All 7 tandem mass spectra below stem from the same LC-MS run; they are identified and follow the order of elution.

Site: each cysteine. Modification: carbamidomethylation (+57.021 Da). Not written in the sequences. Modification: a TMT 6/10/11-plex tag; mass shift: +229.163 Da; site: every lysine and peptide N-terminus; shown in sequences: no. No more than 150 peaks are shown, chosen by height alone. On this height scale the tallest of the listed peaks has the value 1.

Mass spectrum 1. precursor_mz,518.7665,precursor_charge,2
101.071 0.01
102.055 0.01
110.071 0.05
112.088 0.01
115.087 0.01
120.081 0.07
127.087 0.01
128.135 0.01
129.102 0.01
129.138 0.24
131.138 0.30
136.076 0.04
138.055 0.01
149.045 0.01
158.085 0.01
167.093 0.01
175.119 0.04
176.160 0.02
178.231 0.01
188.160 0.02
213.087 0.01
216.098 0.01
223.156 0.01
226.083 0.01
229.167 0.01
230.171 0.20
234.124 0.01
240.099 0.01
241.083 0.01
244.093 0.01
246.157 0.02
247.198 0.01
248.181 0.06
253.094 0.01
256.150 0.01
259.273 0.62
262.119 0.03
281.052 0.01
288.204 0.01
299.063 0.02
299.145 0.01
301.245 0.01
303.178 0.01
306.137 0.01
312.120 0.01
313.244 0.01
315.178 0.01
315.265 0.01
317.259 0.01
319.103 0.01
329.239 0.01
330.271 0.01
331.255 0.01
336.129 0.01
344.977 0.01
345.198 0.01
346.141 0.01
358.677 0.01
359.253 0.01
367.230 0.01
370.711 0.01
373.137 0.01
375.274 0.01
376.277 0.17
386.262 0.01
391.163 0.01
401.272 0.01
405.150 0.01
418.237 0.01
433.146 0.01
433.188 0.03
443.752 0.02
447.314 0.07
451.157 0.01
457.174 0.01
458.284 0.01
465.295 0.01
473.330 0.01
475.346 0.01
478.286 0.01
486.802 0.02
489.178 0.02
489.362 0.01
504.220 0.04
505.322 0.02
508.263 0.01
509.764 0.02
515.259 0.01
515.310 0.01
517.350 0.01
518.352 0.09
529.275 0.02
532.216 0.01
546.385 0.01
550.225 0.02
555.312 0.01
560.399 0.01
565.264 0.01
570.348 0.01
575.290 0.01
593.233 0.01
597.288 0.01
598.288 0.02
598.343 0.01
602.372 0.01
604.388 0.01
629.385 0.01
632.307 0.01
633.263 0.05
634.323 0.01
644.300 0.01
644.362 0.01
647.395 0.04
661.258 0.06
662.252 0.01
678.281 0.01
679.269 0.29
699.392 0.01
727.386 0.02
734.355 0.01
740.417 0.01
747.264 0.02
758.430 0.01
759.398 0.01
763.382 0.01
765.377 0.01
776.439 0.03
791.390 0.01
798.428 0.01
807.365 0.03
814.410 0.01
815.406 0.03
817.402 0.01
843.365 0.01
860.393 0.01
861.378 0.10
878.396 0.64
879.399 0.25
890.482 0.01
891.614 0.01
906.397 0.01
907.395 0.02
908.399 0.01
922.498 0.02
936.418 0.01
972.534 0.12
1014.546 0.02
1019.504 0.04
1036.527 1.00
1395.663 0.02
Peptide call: VEGM[+15.9949]EAR (fairly high, 90%)
Monoisotopic mass: 1035.5222 Da
Bonds covered: 5 of 6
Measured neutral mass: 1035.518 Da
Labelled peaks: [(102.055, "imm. E"), (112.088, "imm. R-17"), (128.135, "reporter ion"), (129.138, "reporter ion"), (131.138, "reporter ion"), (175.119, "y1"), (230.171, "tag ion"), (246.157, "y2"), (301.245, "a1"), (329.239, "b1"), (346.141, "y6-17^2+"), (458.284, "b2"), (504.220, "y4-18"), (509.764, "prec-18^2+"), (515.259, "y5-64"), (515.310, "b3"), (598.343, "b4-64"), (644.300, "y6-64"), (727.386, "b5-64"), (763.382, "a5"), (791.390, "b5"), (1036.527, "prec")]

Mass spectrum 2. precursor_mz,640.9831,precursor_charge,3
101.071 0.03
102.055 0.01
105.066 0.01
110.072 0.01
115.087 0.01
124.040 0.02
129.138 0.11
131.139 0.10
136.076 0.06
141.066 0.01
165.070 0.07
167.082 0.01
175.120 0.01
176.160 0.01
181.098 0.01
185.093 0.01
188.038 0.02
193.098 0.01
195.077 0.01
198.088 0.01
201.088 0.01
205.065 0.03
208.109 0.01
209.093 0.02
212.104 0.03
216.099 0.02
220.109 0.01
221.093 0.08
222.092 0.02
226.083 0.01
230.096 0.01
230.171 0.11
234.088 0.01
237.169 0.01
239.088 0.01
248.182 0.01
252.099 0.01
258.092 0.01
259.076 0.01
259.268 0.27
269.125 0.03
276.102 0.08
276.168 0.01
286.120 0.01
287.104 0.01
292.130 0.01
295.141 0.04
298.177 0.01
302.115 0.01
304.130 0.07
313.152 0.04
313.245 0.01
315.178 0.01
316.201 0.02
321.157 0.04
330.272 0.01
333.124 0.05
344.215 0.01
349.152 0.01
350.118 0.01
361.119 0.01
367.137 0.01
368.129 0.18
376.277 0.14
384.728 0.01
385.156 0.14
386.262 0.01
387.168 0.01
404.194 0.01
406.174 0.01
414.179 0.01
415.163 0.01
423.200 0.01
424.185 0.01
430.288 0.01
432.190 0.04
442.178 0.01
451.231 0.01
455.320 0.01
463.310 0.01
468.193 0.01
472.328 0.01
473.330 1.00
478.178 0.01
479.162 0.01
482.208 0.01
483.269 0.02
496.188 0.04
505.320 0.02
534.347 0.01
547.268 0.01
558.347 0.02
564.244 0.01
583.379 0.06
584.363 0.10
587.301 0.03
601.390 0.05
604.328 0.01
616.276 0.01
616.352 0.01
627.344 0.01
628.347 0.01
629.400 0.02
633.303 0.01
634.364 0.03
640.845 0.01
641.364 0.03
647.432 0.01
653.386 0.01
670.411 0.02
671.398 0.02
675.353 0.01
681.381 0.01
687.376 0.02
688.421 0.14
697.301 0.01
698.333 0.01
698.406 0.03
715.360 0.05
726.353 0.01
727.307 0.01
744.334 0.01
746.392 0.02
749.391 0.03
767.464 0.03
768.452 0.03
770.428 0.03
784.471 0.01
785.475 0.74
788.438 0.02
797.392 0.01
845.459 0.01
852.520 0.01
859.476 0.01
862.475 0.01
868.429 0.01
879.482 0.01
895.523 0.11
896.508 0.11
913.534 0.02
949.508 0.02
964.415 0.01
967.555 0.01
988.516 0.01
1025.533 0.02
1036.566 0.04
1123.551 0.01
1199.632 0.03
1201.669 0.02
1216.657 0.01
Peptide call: NENQPCSLDEEK (fairly high, 90%)
Monoisotopic mass: 1919.9301 Da
Bonds covered: 9 of 11
Measured neutral mass: 1919.927 Da
Labelled peaks: [(101.071, "imm. Q"), (102.055, "imm. E"), (129.138, "reporter ion"), (131.139, "reporter ion"), (230.171, "tag ion"), (344.215, "b1"), (376.277, "y1"), (505.320, "y2"), (587.301, "b3"), (616.352, "y3-18"), (634.364, "y3"), (698.333, "b4-17"), (715.360, "b4"), (749.391, "y4"), (862.475, "y5"), (949.508, "y6")]

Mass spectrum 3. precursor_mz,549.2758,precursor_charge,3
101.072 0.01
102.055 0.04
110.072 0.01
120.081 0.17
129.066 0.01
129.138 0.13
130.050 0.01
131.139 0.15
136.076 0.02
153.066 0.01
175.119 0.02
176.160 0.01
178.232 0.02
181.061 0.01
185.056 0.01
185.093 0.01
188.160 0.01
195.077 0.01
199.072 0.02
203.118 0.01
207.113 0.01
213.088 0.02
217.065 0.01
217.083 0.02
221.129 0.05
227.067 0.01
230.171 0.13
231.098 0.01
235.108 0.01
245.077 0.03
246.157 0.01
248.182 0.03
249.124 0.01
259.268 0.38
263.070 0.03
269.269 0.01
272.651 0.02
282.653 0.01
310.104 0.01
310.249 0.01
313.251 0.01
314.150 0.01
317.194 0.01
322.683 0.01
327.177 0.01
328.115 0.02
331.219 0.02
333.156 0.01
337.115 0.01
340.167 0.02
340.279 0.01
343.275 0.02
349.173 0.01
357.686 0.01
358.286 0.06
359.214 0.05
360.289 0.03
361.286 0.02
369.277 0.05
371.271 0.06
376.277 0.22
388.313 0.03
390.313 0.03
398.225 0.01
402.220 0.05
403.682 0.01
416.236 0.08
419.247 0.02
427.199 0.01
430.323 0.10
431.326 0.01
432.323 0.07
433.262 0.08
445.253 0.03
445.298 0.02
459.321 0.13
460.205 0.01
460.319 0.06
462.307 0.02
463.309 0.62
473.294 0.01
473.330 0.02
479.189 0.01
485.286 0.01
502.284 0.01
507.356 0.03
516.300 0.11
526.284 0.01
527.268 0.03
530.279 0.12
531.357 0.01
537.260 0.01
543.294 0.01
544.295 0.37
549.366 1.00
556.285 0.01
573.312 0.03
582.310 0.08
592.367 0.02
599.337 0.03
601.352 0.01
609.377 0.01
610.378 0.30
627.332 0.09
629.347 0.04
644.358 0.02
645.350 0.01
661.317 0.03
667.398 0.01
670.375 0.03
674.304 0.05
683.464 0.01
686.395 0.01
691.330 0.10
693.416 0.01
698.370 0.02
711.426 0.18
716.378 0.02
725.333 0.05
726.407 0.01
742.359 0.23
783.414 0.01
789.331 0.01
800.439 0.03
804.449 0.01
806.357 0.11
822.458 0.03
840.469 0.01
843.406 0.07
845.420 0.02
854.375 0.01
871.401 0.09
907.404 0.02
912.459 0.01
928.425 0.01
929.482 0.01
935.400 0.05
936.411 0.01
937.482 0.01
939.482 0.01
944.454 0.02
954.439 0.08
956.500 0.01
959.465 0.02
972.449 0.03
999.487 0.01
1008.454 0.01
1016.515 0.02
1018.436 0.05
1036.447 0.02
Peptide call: EGQM[+15.9949]DETFSK (high, 99%)
Monoisotopic mass: 1644.8071 Da
Bonds covered: 9 of 9
Measured neutral mass: 1644.806 Da
Labelled peaks: [(101.072, "imm. Q"), (102.055, "imm. E"), (120.081, "imm. F"), (129.138, "reporter ion"), (131.139, "reporter ion"), (207.113, "int. FS-28"), (213.088, "int. ET-18"), (217.083, "int. DE-28"), (221.129, "int. TF-28"), (227.067, "int. DE-18"), (230.171, "tag ion"), (231.098, "int. ET"), (235.108, "int. FS"), (245.077, "int. DE"), (249.124, "int. TF"), (263.070, "int. M[+15.9949]D"), (331.219, "a1"), (359.214, "b1"), (376.277, "y1"), (398.225, "b2-18"), (416.236, "b2"), (445.298, "y2-18"), (463.309, "y2"), (516.300, "a3"), (526.284, "b3-18"), (527.268, "b3-17"), (544.295, "b3"), (592.367, "y3-18"), (610.378, "y3"), (627.332, "b4-64"), (674.304, "b4-17"), (691.330, "b4"), (693.416, "y4-18"), (711.426, "y4"), (742.359, "b5-64"), (789.331, "b5-17"), (806.357, "b5"), (822.458, "y5-18"), (840.469, "y5"), (871.401, "b6-64"), (907.404, "a6"), (935.400, "b6"), (936.411, "b6 13C"), (937.482, "y6-18"), (972.449, "b7-64"), (1008.454, "a7"), (1018.436, "b7-18"), (1036.447, "b7")]

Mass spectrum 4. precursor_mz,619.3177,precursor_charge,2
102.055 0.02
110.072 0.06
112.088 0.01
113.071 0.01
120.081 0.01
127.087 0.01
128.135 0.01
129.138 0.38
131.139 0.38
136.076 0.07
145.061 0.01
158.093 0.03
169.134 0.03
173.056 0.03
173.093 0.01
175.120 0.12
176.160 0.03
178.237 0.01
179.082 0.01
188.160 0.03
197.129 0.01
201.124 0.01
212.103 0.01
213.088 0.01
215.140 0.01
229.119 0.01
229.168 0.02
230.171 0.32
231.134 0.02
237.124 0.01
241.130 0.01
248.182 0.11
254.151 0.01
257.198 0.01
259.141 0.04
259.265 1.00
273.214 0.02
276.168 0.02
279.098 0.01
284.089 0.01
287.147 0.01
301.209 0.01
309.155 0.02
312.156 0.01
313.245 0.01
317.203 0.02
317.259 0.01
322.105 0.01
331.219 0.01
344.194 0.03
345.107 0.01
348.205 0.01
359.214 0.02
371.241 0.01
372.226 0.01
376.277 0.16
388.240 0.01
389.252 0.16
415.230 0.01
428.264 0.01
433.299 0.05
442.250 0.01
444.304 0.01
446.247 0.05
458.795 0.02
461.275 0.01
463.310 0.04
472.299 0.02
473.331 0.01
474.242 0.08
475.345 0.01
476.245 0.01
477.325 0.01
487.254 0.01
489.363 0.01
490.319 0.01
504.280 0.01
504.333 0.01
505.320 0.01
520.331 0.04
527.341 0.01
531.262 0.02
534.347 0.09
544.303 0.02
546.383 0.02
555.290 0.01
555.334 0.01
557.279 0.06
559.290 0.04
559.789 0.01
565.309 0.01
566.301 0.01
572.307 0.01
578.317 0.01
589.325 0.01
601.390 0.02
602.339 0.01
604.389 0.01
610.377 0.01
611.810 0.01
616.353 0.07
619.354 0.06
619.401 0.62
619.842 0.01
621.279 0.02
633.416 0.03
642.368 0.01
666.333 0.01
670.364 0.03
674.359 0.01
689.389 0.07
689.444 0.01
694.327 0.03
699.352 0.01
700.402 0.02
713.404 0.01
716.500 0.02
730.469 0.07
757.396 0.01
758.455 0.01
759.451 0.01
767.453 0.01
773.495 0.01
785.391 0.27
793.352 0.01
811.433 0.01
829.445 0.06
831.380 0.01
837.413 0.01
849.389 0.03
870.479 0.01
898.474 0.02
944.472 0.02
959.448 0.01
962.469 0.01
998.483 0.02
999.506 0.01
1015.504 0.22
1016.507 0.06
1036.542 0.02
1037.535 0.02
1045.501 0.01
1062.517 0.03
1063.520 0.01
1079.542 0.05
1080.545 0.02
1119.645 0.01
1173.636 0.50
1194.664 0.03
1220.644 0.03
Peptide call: DEM[+15.9949]IDITR (fairly high, 90%)
Monoisotopic mass: 1236.6223 Da
Bonds covered: 6 of 7
Measured neutral mass: 1236.621 Da
Labelled peaks: [(102.055, "imm. E"), (112.088, "imm. R-17"), (128.135, "reporter ion"), (129.138, "reporter ion"), (131.139, "reporter ion"), (158.093, "y1-17"), (175.120, "y1"), (230.171, "tag ion"), (259.141, "y2-17"), (276.168, "y2"), (317.203, "a1"), (371.241, "y3-18"), (372.226, "y3-17"), (389.252, "y3"), (446.247, "a2"), (474.242, "b2"), (487.254, "y4-17"), (504.280, "y4"), (557.279, "b3-64"), (621.279, "b3"), (670.364, "b4-64"), (700.402, "y6-64"), (785.391, "b5-64"), (829.445, "y7-64"), (831.380, "b5-18"), (849.389, "b5"), (898.474, "b6-64"), (944.472, "b6-18"), (962.469, "b6")]

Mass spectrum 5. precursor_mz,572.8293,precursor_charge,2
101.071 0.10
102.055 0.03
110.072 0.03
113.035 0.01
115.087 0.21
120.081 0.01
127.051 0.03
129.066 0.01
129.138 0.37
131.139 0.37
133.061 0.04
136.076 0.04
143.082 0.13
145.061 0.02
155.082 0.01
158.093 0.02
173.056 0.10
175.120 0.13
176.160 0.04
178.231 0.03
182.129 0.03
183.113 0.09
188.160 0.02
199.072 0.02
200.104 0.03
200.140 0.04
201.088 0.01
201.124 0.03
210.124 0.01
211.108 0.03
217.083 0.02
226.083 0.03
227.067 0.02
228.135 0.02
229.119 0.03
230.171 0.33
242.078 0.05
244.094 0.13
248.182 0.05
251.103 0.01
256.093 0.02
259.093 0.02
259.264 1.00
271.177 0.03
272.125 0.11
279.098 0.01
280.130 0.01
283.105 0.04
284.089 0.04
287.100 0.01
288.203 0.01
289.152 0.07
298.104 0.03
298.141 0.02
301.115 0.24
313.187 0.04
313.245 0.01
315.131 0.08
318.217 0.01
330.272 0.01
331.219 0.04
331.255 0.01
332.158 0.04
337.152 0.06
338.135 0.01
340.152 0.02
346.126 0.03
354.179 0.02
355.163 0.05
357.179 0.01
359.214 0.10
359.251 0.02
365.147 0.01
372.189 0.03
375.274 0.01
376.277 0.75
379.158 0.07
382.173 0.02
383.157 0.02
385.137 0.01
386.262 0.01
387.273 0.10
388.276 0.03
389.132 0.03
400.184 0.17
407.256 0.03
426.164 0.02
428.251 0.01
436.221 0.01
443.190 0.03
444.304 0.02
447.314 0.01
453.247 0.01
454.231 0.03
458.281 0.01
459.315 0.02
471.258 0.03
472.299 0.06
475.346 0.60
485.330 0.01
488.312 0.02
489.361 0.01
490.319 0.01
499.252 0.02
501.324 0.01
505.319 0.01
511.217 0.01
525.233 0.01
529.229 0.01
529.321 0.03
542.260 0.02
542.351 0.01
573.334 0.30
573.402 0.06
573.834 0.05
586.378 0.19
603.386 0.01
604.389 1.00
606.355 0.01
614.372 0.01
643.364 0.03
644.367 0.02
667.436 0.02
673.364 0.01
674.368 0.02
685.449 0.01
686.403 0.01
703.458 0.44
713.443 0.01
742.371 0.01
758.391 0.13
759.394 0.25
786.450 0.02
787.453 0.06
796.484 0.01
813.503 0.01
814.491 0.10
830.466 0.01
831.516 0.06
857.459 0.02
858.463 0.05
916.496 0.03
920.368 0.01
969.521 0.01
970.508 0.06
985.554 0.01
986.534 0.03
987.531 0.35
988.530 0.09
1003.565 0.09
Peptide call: EIGNDVLR (fairly high, 90%)
Monoisotopic mass: 1143.6451 Da
Bonds covered: 7 of 7
Measured neutral mass: 1143.644 Da
Labelled peaks: [(102.055, "imm. E"), (129.138, "reporter ion"), (131.139, "reporter ion"), (158.093, "y1-17"), (175.120, "y1"), (230.171, "tag ion"), (271.177, "y2-17"), (288.203, "y2"), (331.219, "a1"), (359.214, "b1"), (387.273, "y3"), (388.276, "y3 13C"), (444.304, "a2"), (472.299, "b2"), (501.324, "a3"), (529.321, "b3"), (643.364, "b4"), (644.367, "b4 13C"), (673.364, "y6"), (758.391, "b5"), (786.450, "y7"), (857.459, "b6")]

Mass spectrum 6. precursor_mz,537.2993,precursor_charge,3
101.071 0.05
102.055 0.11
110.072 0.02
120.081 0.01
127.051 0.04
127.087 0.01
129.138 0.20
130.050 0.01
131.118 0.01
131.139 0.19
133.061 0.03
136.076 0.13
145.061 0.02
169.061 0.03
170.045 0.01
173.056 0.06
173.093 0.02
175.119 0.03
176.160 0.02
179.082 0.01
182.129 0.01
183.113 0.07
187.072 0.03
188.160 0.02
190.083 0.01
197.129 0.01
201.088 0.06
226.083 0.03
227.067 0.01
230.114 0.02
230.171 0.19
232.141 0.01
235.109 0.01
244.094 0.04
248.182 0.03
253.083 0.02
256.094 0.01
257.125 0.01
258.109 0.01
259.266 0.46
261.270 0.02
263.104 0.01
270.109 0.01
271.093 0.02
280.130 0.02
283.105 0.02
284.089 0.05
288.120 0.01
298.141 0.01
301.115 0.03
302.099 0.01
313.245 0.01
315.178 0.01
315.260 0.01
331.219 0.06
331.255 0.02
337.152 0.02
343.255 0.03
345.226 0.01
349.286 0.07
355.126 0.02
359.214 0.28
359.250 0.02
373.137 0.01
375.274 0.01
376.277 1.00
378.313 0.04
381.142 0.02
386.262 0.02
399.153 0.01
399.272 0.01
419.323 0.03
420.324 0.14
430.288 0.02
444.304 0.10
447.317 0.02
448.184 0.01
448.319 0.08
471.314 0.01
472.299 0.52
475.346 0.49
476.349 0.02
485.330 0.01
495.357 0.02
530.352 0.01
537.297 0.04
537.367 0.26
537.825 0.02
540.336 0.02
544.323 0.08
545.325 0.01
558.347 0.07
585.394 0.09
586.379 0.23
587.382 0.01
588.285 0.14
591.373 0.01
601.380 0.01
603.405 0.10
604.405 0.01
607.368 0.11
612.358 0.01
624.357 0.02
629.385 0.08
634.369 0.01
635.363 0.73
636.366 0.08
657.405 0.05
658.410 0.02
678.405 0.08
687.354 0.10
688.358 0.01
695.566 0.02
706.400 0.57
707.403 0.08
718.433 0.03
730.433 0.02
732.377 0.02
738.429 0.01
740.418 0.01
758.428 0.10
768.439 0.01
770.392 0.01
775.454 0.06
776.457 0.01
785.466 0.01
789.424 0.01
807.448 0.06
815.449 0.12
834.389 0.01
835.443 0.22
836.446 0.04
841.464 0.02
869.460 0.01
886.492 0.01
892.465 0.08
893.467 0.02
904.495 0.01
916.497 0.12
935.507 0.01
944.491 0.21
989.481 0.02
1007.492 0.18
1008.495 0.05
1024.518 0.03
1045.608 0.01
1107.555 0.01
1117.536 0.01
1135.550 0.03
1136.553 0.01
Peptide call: EIYAEGDQVK (high, 99%)
Monoisotopic mass: 1608.8765 Da
Bonds covered: 9 of 9
Measured neutral mass: 1608.876 Da
Labelled peaks: [(101.071, "imm. Q"), (102.055, "imm. E"), (129.138, "reporter ion"), (131.139, "reporter ion"), (136.076, "imm. Y"), (145.061, "int. GD-28"), (169.061, "int. EG-18"), (173.056, "int. GD"), (173.093, "int. AE-28"), (187.072, "int. EG"), (201.088, "int. AE"), (230.171, "tag ion"), (235.109, "int. YA"), (244.094, "int. DQ"), (258.109, "int. AEG"), (284.089, "int. EGD-18"), (301.115, "int. GDQ"), (302.099, "int. EGD"), (331.219, "a1"), (359.214, "b1"), (359.250, "y1-17"), (373.137, "int. AEGD"), (376.277, "y1"), (444.304, "a2"), (472.299, "b2"), (475.346, "y2"), (476.349, "y2 13C"), (585.394, "y3-18"), (586.379, "y3-17"), (587.382, "y3-17 13C"), (603.405, "y3"), (604.405, "y3 13C"), (607.368, "a3"), (635.363, "b3"), (636.366, "b3 13C"), (678.405, "a4"), (706.400, "b4"), (707.403, "b4 13C"), (718.433, "y4"), (758.428, "y5-17"), (775.454, "y5"), (776.457, "y5 13C"), (807.448, "a5"), (835.443, "b5"), (836.446, "b5 13C"), (886.492, "y6-18"), (892.465, "b6"), (893.467, "b6 13C"), (904.495, "y6"), (989.481, "b7-18"), (1007.492, "b7"), (1008.495, "b7 13C"), (1107.555, "a8"), (1117.536, "b8-18"), (1135.550, "b8"), (1136.553, "b8 13C")]

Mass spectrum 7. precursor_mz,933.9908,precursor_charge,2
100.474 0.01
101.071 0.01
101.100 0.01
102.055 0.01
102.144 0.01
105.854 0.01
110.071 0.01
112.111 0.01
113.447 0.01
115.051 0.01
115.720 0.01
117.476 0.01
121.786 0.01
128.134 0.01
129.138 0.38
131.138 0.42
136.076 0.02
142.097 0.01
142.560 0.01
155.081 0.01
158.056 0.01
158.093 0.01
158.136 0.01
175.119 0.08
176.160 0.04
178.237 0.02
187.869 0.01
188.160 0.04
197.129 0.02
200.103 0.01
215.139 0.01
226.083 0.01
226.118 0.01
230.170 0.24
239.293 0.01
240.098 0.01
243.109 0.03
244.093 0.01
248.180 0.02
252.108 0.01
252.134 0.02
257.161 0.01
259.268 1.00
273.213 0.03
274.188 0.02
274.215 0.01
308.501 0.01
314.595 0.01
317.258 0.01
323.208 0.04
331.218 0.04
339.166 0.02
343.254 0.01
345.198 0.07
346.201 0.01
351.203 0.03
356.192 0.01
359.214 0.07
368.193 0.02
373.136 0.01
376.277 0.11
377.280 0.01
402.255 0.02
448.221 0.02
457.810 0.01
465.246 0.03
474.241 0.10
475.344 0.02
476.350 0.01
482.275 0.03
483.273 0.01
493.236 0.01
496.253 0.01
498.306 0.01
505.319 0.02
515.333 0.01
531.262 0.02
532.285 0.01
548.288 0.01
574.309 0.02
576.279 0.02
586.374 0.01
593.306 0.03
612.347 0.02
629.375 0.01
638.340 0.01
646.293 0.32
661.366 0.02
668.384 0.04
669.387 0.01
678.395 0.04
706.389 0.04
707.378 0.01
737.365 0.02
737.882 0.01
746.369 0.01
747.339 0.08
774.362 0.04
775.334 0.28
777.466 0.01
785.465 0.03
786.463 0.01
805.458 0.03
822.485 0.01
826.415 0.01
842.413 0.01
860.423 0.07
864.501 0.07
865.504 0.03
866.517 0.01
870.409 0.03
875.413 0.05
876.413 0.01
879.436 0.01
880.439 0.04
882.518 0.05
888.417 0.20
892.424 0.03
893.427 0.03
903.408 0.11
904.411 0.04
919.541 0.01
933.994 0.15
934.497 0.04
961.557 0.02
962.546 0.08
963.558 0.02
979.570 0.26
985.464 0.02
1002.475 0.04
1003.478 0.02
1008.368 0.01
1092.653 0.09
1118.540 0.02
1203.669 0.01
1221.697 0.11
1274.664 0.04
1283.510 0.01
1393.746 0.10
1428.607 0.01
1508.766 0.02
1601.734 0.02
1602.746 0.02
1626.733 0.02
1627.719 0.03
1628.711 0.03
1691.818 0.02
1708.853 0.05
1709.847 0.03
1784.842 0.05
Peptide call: EDGDELPPGVNQLVR (high, 99%)
Monoisotopic mass: 1865.9686 Da
Bonds covered: 12 of 14
Measured neutral mass: 1865.967 Da
Labelled peaks: [(101.071, "imm. Q"), (102.055, "imm. E"), (128.134, "reporter ion"), (129.138, "reporter ion"), (131.138, "reporter ion"), (158.093, "y1-17"), (175.119, "y1"), (230.170, "tag ion"), (252.134, "int. PPG"), (257.161, "y2-17"), (274.188, "y2"), (331.218, "a1"), (351.203, "int. PPGV"), (356.192, "int. NQL"), (359.214, "b1"), (368.193, "int. PGVN"), (465.246, "int. PPGVN"), (474.241, "b2"), (496.253, "int. PGVNQ"), (498.306, "y4-17"), (515.333, "y4"), (531.262, "b3"), (593.306, "int. PPGVNQ"), (612.347, "y5-17"), (629.375, "y5"), (646.293, "b4"), (747.339, "a5"), (775.334, "b5"), (785.465, "y7"), (786.463, "y7 13C"), (860.423, "a6"), (870.409, "b6-18"), (882.518, "y8"), (888.417, "b6"), (933.994, "prec^2+"), (934.497, "prec^2+ 13C"), (962.546, "y9-17"), (979.570, "y9"), (985.464, "b7"), (1092.653, "y10"), (1221.697, "y11"), (1393.746, "y13"), (1508.766, "y14")]
Probable co-eluting peptide: DWDQEVPVYEK (2+), giving y1 376.277, y2 505.319, y3 668.384, b4 774.362, y5 864.501, b5 903.408, b6 1002.475

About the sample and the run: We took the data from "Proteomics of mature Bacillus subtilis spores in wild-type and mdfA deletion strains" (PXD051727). The sample derives from Bacillus subtilis PY79. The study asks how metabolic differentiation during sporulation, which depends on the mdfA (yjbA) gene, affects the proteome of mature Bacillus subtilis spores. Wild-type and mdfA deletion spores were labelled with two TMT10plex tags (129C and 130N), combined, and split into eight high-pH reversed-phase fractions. The sample: strain: PY79; material: mature spores; extract: high pH reversed-phase peptide fraction; fraction: 1. The protease used was trypsin. The mass spectrometer was Orbitrap Fusion.